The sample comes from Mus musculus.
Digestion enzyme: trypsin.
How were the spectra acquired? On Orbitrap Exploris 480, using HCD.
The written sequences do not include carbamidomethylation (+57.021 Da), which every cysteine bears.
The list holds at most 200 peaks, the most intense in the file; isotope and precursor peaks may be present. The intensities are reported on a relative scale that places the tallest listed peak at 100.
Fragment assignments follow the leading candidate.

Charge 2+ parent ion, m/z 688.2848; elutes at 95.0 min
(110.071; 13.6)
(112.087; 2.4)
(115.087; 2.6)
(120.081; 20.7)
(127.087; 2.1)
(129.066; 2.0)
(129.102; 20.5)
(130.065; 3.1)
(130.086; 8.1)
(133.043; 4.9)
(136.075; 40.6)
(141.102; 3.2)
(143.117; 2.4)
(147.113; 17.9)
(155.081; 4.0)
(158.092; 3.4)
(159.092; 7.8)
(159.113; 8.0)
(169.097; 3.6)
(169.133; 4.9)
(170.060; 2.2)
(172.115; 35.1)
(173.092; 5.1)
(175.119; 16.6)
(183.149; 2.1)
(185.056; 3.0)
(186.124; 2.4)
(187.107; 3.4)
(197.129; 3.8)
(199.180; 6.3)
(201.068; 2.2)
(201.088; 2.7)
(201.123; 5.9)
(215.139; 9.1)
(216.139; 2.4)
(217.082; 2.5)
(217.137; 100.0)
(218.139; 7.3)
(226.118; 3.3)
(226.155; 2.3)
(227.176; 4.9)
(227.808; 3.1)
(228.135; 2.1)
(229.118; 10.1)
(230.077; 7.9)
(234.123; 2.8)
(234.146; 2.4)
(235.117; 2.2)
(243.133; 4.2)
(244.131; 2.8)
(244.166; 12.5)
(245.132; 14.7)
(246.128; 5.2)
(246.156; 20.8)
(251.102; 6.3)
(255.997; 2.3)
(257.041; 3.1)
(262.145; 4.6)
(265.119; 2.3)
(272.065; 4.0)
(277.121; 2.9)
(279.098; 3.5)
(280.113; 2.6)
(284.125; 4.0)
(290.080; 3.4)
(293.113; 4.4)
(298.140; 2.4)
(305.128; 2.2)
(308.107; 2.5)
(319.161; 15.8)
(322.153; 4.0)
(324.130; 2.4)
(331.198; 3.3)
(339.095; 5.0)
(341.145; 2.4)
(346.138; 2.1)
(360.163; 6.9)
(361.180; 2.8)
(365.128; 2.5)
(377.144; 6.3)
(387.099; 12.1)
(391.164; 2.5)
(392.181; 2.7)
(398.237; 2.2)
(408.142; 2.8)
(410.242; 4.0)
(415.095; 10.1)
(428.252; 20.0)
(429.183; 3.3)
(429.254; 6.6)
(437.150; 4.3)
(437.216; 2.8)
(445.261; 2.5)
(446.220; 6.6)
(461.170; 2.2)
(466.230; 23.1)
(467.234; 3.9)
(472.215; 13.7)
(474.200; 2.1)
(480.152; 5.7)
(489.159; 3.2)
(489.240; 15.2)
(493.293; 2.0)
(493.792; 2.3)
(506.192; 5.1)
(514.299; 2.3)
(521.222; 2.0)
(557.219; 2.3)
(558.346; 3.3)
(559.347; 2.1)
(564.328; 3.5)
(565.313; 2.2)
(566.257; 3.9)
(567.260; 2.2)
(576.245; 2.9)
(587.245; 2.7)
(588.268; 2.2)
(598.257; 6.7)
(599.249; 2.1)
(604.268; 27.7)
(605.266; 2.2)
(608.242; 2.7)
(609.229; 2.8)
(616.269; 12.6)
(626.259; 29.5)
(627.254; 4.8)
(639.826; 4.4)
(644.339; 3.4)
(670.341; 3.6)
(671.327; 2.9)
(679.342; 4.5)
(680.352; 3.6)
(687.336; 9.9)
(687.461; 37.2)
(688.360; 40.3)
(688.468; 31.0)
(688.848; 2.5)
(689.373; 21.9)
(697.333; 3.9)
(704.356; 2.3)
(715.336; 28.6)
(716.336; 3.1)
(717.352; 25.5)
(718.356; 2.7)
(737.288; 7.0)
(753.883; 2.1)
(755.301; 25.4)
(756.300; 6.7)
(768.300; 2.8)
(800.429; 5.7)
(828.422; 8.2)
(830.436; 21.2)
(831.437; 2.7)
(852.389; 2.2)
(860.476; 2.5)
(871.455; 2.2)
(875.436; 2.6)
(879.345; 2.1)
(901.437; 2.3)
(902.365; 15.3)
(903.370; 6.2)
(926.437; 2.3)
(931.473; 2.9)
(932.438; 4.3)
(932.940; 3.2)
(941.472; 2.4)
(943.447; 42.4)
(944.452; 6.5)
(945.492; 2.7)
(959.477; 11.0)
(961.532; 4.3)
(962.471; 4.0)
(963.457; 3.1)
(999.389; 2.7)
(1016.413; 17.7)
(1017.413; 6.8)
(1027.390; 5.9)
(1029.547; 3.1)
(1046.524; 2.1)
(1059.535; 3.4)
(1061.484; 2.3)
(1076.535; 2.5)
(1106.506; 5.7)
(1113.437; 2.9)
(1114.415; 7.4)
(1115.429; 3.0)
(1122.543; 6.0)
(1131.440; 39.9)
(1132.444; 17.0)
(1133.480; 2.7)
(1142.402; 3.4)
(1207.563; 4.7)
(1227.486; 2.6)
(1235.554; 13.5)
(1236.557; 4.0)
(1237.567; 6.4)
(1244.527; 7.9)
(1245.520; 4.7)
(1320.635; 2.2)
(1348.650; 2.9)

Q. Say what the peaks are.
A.
120.081 → imm(F)
129.102 → y1-H2O
130.086 → y1-NH3
133.043 → imm(C(cam))
147.113 → y1
217.137 → a2
218.139 → a2 isotope
244.131 → y2-H2O
245.132 → b2
319.161 → y3
360.163 → b3
365.128 → internal CFG
377.144 → internal DNF
437.150 → internal FEC
466.230 → y4
467.234 → y4 isotope
474.200 → b4
480.152 → internal CFGD
557.219 → y9-H2O 2+
609.229 → y5-NH3
626.259 → y5
737.288 → y6-H2O
755.301 → y6
756.300 → y6 isotope
902.365 → y7
903.370 → y7 isotope
999.389 → y8-NH3
1016.413 → y8
1017.413 → y8 isotope
1113.437 → y9-H2O
1131.440 → y9
1132.444 → y9 isotope
1244.527 → y10
1245.520 → y10 isotope

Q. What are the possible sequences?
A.
#1 MLDNFECFGDK (prob. 99%)
Likely co-fragmented peptide: RAEDGSVIDYELIDQDAR, 3+, precursor 689.00. Ions: y1 175.119, y2 246.156, y3 361.180, b4 472.215, y4 489.240, y5 604.268, b6 616.269, b7 715.336, y6 717.352, b8 828.422, y7 830.436, b9 943.447, y8 959.477, b10 1106.506, y9 1122.543, b11 1235.554, y10 1237.567